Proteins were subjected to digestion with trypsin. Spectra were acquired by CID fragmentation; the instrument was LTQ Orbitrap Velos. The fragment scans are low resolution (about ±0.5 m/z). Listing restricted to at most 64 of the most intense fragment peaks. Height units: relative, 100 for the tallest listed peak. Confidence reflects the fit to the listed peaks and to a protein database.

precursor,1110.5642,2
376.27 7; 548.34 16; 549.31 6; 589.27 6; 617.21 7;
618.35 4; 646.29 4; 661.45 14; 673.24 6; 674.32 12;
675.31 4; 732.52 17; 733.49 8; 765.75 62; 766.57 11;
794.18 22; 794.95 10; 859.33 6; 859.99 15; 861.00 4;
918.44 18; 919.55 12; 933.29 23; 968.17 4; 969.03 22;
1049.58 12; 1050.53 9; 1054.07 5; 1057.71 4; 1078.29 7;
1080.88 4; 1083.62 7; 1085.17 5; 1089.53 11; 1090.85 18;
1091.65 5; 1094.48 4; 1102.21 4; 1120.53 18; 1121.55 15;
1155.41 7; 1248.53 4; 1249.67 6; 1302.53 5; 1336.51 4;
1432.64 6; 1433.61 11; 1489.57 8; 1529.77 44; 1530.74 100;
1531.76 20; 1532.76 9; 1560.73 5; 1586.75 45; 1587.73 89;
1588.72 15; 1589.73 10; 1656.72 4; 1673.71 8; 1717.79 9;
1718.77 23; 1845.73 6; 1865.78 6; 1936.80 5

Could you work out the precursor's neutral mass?
The neutral mass is 2219.114 Da, from (m/z − 1.00728) × 2.

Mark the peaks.
376.27 -> y1, 548.34 -> y3, 549.31 -> y3 M+1, 617.21 -> b6-17, 618.35 -> b6-17 M+1, 661.45 -> y4, 673.24 -> b7-18, 674.32 -> b7-17, 675.31 -> b7-17 M+1, 732.52 -> y5, 733.49 -> y5 M+1, 765.75 -> y12(2+), 794.18 -> y13(2+), 859.33 -> y14(2+), 918.44 -> y6, 919.55 -> y6 M+1, 933.29 -> y15(2+), 1049.58 -> y7, 1050.53 -> y7 M+1, 1083.62 -> b11-17, 1120.53 -> y8, 1121.55 -> y8 M+1, 1248.53 -> y9, 1302.53 -> b13, 1432.64 -> y11, 1529.77 -> y12, 1586.75 -> y13, 1717.79 -> y14

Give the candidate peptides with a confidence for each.
1. NGIAFMGPPSQAMWALGDK(+229.16), 0.99

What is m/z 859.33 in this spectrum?
The ion y14(2+) gives the peak at m/z 859.33; it corresponds to the last 14 residues (MGPPSQAMWALGDK), charge 2+.

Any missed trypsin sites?
Zero missed sites.

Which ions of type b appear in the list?
b13.